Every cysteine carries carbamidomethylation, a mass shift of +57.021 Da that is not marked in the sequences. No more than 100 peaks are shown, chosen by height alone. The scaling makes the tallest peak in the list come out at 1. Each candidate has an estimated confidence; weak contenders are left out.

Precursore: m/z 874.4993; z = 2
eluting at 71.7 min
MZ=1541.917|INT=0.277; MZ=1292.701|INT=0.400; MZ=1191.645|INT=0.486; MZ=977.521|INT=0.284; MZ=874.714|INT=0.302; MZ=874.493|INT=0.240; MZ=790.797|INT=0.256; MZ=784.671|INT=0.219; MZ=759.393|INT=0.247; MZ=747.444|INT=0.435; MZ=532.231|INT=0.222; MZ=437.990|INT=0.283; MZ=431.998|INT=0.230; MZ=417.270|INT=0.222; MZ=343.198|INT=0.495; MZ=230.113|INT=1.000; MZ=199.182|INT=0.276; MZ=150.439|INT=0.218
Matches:
  TQLLTTIETPYQIVK: fairly confident, 90%
Modified residues: none; Molecular formula: C80H134N18O25; Error: +4.2 ppm; Backbone bonds with an ion: 6 of 14; Protein match: O-methylsterigmatocystin oxidoreductase (ASPBRDRAFT_46187, A0A1L9UB58)
Annotated peaks:
  230.113 b2
  343.198 b3
  747.444 y6
  874.493 precursor²⁺
  977.521 y8
  1191.645 y10
  1292.701 y11

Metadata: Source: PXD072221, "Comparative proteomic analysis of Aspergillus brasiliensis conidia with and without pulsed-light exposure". Species of origin: Aspergillus brasiliensis CBS 101740. Shotgun proteomics compared Aspergillus brasiliensis conidia exposed to a high-fluence pulsed-light treatment (xenon lamp) with untreated conidia, to assess molecular alterations such as oxidative damage. Four biological replicates per condition, label-free. Conditions of this sample: strain: CBS 101740; material: conidia; treatment: pulsed light; dose: 1.24 J/cm2. Proteins were cut into peptides with trypsin. Acquisition instrument: Q Exactive HF.